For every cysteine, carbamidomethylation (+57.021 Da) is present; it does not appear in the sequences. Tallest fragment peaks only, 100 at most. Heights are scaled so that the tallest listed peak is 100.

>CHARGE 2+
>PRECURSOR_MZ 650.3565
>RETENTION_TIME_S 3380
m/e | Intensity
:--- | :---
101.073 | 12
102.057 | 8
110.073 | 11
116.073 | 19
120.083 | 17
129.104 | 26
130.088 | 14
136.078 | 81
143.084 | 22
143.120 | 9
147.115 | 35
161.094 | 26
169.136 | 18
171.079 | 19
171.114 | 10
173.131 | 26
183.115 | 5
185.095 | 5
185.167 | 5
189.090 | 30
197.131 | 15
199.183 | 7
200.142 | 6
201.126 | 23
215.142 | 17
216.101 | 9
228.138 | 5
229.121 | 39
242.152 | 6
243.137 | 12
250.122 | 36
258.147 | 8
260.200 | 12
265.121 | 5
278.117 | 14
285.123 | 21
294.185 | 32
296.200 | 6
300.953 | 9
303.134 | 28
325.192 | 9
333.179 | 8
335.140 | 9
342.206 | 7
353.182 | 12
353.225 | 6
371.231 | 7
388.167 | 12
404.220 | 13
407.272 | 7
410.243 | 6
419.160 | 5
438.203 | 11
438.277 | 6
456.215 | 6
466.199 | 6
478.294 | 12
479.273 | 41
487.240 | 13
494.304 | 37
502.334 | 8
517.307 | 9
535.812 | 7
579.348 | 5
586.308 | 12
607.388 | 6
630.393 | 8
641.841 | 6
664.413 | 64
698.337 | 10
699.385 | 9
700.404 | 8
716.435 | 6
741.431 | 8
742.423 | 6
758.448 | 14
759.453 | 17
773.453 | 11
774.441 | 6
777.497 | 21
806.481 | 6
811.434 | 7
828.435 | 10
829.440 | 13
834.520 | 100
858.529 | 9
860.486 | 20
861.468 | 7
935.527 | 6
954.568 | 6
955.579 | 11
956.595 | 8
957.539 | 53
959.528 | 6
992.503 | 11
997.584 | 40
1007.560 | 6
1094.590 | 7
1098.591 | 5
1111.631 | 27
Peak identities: y1 at 147.115; y2 at 294.185; y3 at 407.272; y4 at 494.304; y5 at 607.388; y6 at 664.413; y7 at 777.497; y8 at 834.520; y9 at 997.584; y10 at 1111.631; b2 at 189.090; b3 at 303.134; b4 at 466.199; y1-18 at 129.104; y1-17 at 130.088; b2-18 at 171.079; b3-18 at 285.123; a2 at 161.094; a4 at 438.203; precursor-17^2 at 641.841; internal GL-28 at 143.120; internal GL at 171.114; internal IS-28 at 173.131; internal IS-18 at 183.115; internal IS at 201.126; internal TN at 216.101; internal GLG at 228.138; internal NY-28 at 250.122; internal GIS at 258.147; internal NY at 278.117; internal NYG at 335.140; immonium F at 120.083; immonium Y at 136.078
Possible peptides:
1) STNYGLGISIFK	probable
Modifications: none
Chemical formula: C60H94N14O18
Calculated mass: 1298.6871 Da
Share of listed intensity explained: 52%
Backbone bonds with an ion: 10 of 11
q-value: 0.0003
Protein match: Glutathione biosynthesis bifunctional protein GshAB (gshAB, A0AAW8R9R6)

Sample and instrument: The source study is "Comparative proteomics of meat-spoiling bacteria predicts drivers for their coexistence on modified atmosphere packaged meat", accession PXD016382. Sample conditions: material: bacterial cells; medium: meat simulation medium; time: exponential growth phase. Digestion was done with trypsin. Tandem mass spectra were obtained on Q Exactive HF-X by means of HCD fragmentation.